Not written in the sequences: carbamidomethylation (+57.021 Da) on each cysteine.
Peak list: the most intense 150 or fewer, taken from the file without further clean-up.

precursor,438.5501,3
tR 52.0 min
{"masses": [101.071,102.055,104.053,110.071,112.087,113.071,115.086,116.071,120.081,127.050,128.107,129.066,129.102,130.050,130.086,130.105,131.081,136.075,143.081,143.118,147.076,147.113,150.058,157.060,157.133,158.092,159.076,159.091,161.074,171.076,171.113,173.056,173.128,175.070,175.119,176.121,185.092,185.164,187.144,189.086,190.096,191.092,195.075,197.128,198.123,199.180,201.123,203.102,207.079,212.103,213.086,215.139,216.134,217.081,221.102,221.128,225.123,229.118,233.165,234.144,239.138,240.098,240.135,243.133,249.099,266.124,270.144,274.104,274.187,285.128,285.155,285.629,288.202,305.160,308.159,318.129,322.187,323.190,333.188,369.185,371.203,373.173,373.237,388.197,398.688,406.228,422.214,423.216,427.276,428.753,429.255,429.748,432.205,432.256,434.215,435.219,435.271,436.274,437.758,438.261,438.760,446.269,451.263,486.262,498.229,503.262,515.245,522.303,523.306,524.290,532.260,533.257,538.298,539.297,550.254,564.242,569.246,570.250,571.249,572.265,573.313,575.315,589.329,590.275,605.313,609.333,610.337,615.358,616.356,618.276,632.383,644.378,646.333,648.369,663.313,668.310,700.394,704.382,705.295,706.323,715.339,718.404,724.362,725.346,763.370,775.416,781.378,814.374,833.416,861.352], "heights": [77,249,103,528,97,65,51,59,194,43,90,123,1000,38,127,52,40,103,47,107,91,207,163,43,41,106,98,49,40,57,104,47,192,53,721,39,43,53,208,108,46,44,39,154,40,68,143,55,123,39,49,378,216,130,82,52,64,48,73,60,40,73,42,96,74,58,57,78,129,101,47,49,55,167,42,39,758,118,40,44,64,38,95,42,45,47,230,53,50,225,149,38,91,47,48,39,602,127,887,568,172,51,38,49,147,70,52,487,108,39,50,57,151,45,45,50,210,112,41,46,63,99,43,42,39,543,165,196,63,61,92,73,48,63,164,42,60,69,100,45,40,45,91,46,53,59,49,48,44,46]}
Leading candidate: SKSETGDSSIFR
Posterior probability: 0.99
Formula: C54H88N16O22
Calculated monoisotopic mass: 1312.6259 Da
Precursor mass error: +1.9 ppm
Intensity explained: 31%
Bonds covered: 9 of 11
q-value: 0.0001
Protein's organism: Mus musculus
Observed mass: 1312.628 Da
Ion assignments:
* 175.119 = y1
* 322.187 = y2
* 435.271 = y3
* 522.303 = y4
* 609.333 = y5
* 724.362 = y6
* 781.378 = y7
* 216.134 = b2
* 432.205 = b4
* 533.257 = b5
* 590.275 = b6
* 158.092 = y1-NH3
* 305.160 = y2-NH3
* 763.370 = y7-H2O
* 198.123 = b2-H2O
* 285.155 = b3-H2O
* 143.081 = b3-H2O^2
* 515.245 = b5-H2O
* 572.265 = b6-H2O
* 861.352 = b9-H2O
* 274.104 = internal TGD
* 318.129 = internal SET
* 435.219 = internal SSIF
* 102.055 = imm. E
* 112.087 = imm. R-NH3
* 120.081 = imm. F
* 176.121 = y1 iso1
* 323.190 = y2 iso1
* 436.274 = y3 iso1
* 523.306 = y4 iso1
* 610.337 = y5 iso1

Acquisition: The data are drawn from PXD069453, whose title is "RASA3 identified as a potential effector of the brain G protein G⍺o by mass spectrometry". The specimen is from Mus musculus. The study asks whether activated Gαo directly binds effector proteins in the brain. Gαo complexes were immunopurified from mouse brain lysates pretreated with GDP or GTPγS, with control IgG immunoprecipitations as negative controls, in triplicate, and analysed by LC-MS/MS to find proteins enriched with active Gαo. The sample: material: whole brain lysate immunoprecipitate; treatment: anti-Gαo IP, GDP; dose: 100 µM nucleotide; extract: gel plug in-gel tryptic digest. Peptides were generated by digestion with trypsin. MS instrument: Q Exactive Plus.